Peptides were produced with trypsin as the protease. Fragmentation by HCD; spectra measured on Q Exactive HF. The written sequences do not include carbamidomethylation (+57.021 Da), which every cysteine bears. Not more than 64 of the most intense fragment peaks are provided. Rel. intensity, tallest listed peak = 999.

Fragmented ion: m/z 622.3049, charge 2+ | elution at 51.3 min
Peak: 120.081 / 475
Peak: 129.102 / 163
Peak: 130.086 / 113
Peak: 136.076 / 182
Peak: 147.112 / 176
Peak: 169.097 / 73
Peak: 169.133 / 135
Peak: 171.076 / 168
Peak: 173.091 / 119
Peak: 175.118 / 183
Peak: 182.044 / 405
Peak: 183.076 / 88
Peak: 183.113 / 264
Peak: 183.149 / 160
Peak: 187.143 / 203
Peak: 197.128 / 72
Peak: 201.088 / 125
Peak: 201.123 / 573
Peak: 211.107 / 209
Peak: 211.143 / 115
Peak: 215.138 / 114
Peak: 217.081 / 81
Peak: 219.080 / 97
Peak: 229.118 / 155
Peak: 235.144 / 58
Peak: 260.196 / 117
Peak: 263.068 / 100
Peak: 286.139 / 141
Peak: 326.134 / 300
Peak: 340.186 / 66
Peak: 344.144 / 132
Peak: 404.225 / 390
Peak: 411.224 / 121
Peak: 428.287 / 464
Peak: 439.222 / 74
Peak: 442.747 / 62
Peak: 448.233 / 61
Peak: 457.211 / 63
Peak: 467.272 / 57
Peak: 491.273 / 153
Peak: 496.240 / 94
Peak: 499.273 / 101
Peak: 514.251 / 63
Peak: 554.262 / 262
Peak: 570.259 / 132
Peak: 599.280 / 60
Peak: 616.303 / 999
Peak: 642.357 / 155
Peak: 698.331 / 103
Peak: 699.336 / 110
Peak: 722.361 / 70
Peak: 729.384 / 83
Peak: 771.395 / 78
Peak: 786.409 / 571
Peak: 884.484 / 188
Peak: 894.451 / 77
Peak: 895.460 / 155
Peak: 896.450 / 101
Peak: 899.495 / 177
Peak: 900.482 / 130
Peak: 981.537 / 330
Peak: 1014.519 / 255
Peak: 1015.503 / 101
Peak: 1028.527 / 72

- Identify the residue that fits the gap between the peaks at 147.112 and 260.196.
  The peaks are 113.084 apart, matching leucine or isoleucine (L/I) with residue mass 113.084.

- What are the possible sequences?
  DM[Oxidation]PPLMDPALK
Estimated probability: 99%

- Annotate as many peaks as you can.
  147.112 is y1 | 260.196 is y2 | 428.287 is y4 | 884.484 is y8 | 442.747 is y8(2+) | 981.537 is y9 | 491.273 is y9(2+) | 263.068 is b2 | 570.259 is b5 | 129.102 is y1-H2O | 130.086 is y1-NH3

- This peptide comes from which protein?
  Glutathione S-transferase theta-3 (Gstt3, Q99L20), residues 219 to 229.